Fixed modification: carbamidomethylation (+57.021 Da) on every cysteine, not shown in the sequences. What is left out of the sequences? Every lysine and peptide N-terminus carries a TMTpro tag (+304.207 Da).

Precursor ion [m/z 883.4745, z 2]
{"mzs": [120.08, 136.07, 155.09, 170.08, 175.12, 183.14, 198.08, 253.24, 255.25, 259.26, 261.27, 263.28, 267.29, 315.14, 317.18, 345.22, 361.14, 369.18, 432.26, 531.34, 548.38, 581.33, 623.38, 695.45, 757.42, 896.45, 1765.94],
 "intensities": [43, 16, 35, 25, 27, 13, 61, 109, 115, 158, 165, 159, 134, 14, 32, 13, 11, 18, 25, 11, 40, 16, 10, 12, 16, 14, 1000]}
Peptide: FEWELPLDGSLR (strong)
Modifications: only the fixed ones | Monoisotopic mass: 1764.9371 Da | Mass error: -1.5 ppm | Protein: Extended synaptotagmin-1 (Esyt1, A0A8C2MCB3) | Position in protein: 1029-1040 | Species: Cricetulus griseus | Observed mass: 1764.934 Da
Annotated peaks:
mz,ion
175.12,y1
432.26,y4
757.42,y7
581.33,b2
896.45,b4
1765.94,precursor
120.08,Imm-F

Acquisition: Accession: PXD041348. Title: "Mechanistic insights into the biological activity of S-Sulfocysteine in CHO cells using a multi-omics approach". The sample under study is from Cricetulus griseus. Proteolysis: trypsin. Data acquired on timsTOF Pro.